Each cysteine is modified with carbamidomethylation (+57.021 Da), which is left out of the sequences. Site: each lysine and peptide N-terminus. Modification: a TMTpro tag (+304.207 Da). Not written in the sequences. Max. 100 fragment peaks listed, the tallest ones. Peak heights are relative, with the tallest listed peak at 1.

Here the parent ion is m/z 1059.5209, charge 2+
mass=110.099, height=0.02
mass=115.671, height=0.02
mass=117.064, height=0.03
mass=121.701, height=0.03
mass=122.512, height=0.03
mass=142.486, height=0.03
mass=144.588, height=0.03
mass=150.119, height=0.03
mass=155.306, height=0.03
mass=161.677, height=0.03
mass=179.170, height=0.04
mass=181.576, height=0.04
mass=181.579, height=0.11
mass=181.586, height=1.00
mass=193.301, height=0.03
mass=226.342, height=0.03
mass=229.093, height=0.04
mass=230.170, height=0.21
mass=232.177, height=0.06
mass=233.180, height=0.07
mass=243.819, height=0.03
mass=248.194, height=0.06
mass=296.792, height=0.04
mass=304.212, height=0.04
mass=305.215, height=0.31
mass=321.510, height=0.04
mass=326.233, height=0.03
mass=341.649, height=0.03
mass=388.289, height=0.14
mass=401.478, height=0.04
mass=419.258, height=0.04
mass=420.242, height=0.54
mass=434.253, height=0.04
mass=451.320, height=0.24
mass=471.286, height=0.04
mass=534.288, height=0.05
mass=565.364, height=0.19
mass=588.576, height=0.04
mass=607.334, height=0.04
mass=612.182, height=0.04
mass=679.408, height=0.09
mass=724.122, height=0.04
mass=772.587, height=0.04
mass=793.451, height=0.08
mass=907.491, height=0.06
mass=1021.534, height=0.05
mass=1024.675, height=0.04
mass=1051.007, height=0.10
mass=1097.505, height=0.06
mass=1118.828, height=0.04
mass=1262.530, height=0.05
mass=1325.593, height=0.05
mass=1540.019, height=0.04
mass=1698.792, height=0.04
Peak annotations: y1 +K = 451.32, y2 +N = 565.36, y3 +N = 679.41, y4 +N = 793.45, y5 +N = 907.49, y6 +N = 1021.53, y13 = 1698.79, b1 +N(+0.98) = 420.24, b2 +N = 534.29, b8 = 1097.51, b10 +NN = 1325.59, a3 = 607.33, parent-NH3++ = 1051.01, whole tag = 305.22
Peptide candidates:
* N(+0.98)NTSSSSNNNNNNK: 0.90
* NN(+0.98)TSSSSNNNNNNK: 0.05
Too few site-determining ions to place the modification firmly.
Mods: deamidation on N1
Precursor error: +2.0 ppm
Taxon: Plasmodium falciparum
Neutral mass: 2117.027 Da
Order taken from the database: T3-N8

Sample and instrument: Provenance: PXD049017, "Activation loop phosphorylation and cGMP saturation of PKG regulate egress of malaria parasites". The sample is from Plasmodium falciparum 3D7. Sample conditions: strain: 3D7; material: schizonts; treatment: compound 2 for 2 h then washout for 15 min; extract: phosphopeptides (SMOAC TiO2 and Fe-NTA), high pH reversed-phase fraction; tmt mix: PKG-GFP control, pkg T695A and pkg T695E lines (rapamycin treated), 3 biological x 2 technical replicates; fraction: 4. Enzyme used for proteolysis: trypsin. Acquisition: HCD on Orbitrap Eclipse.